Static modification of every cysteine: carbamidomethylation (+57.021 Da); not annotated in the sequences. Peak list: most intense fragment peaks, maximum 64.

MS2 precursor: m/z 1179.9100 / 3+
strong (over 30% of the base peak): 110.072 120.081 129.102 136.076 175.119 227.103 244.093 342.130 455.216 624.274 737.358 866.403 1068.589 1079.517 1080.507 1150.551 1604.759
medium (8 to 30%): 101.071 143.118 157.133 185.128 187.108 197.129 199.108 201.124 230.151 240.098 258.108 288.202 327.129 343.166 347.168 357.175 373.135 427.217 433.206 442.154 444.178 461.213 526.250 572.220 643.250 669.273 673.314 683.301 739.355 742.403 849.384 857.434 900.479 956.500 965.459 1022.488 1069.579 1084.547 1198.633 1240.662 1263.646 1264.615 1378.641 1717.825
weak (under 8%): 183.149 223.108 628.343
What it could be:
- IATKNDVDVQIDQESYLPEDIAGGVEIYNGDR selected as M+1 (90%)
Formula: C152H238N40O57 | Matched intensity: 68% | Bonds covered: 19 of 31 | Source protein: V-type proton ATPase subunit E 1 (ATP6V1E1, P36543) | Taxon: Homo sapiens | Precursor neutral mass: 3536.708 Da (M+1 peak) | Stretches of unproven order: I1-A2, T3-V7, I11-Y16, P18-E19, G30-D31
Ions assigned: {"y1": 175.119, "y3": 347.168, "y4": 461.213, "y5": 624.274, "y6": 737.358, "y7": 866.403, "y8": 965.459, "y9": 1022.488, "y10": 1079.517, "y11": 1150.551, "y12": 1263.646, "y13": 1378.641, "y15": 1604.759, "y16": 1717.825, "b2": 185.128, "b7": 742.403, "b8": 857.434, "b9": 956.500, "b10": 1084.547, "y4-NH3": 444.178, "y7-NH3": 849.384, "a2": 157.133, "internal PE-CO": 199.108, "internal PE": 227.103, "internal TK": 230.151, "internal QE-H2O": 240.098, "internal DQ": 244.093, "internal QE": 258.108, "internal PED": 342.130, "internal QID": 357.175, "internal DQE": 373.135, "internal LPED": 455.216, "internal PEDIA": 526.250, "imm. Q": 101.071, "imm. Y": 136.076}

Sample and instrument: The sample was obtained from Homo sapiens. The sample: material: peripheral blood mononuclear cells; treatment: untreated control; extract: nuclear proteins; method: Q Exactive LC-MS/MS. Enzyme: trypsin. Spectra were acquired by HCD fragmentation.